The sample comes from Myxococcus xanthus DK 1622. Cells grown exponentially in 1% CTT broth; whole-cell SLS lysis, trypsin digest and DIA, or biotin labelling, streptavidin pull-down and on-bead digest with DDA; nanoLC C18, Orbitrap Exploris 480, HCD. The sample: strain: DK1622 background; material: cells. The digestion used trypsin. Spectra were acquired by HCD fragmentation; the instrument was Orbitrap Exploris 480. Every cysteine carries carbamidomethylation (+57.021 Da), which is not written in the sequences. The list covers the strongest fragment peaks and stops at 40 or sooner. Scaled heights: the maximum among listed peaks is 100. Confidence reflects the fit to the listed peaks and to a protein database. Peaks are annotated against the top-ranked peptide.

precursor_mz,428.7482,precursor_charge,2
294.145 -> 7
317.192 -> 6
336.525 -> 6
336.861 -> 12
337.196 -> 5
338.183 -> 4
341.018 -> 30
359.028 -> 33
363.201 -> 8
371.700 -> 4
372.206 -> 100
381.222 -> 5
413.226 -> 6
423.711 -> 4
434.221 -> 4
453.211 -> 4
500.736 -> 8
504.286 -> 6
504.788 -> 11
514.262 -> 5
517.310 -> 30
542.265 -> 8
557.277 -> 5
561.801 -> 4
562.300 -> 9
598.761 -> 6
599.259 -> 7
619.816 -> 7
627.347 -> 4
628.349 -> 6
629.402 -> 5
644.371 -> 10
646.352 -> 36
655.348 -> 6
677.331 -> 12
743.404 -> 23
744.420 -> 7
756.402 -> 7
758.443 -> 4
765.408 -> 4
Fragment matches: y7(2+) (372.21); y6 (646.35); y5 (517.31); y7 (743.40); y7-H2O(2+) (363.20); y3 (317.19)
Likeliest peptide: LPESLAAR
Probability correct: 95%
Not ruled out: none found
PTMs: none
Chemical formula: C37H65N11O12
Calculated mass: 855.4814 Da
Precursor error: +0.5 ppm
Cleavages seen: 4 of 7
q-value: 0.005
From protein: Polyketide synthase type I (MXAN_4526, Q1D3S9)
Neutral mass: 855.482 Da
Further peaks fit a co-eluting peptide: TAIDETLEHTR, 3+, precursor 429.22. Ions: y3 (413.23); y4 (542.27); y5 (655.35); y6 (756.40)